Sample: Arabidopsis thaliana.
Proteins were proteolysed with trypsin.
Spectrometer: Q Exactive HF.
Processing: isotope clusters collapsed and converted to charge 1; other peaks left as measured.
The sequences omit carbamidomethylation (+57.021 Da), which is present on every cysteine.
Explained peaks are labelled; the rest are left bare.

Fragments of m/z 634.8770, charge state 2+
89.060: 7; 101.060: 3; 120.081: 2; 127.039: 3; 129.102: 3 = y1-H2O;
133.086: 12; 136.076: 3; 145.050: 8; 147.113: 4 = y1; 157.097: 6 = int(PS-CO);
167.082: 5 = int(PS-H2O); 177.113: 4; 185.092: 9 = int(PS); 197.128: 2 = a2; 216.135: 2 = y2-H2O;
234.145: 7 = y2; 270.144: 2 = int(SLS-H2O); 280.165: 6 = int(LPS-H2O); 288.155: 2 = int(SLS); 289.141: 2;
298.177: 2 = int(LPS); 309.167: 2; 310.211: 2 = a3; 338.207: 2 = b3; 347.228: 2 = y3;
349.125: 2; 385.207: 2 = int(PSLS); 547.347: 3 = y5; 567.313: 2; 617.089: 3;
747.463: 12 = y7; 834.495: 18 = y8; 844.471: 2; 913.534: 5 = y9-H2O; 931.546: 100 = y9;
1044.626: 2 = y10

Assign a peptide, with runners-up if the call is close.
(pyro)-QLLPSLSSLLSK, confident

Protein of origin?
ARM repeat superfamily protein (Q9LHK2), residues 235 to 246; number of other genes with the same peptide: 3.

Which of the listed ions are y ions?
y1, y2, y3, y5, y7, y8, y9 and y10.

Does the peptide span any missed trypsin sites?
Zero.